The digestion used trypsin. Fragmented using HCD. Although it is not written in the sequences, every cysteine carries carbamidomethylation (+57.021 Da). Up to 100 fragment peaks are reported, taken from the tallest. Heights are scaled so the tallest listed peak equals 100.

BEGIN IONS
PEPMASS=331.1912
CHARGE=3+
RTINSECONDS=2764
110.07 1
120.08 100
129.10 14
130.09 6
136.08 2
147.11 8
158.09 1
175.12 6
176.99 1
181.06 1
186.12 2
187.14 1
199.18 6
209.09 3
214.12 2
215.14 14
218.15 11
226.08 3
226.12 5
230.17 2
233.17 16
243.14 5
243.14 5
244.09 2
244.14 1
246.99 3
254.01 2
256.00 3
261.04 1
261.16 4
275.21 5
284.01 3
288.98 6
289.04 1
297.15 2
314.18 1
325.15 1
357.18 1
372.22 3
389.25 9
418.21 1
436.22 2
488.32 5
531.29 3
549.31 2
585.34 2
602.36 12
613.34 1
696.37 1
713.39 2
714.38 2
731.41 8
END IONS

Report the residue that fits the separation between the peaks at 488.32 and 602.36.
The observed gap, 114.04, agrees with the residue mass of asparagine (N), 114.04.

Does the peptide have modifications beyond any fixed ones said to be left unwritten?
No, nothing to report.

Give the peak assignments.
- 147.11: y1 +K
- 275.21: y2 +K
- 389.25: y3 +N
- 488.32: y4 +V
- 602.36: y5 +N
- 731.41: y6 +E
- 261.16: b2 +FL
- 129.10: y1-H2O
- 130.09: y1-NH3
- 372.22: y3-NH3
- 585.34: y5-NH3
- 713.39: y6-H2O
- 714.38: y6-NH3
- 233.17: a2
- 186.12: NV-CO internal
- 214.12: NV internal
- 215.14: LE-CO internal
- 226.08: EN-H2O internal
- 243.14: LE internal
- 243.14: NK internal
- 244.09: EN internal
- 357.18: LEN internal
- 120.08: imm. F

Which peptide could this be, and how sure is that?
FLENVNKK, 0.99

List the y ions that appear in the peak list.
y1, y2, y3, y4, y5 and y6.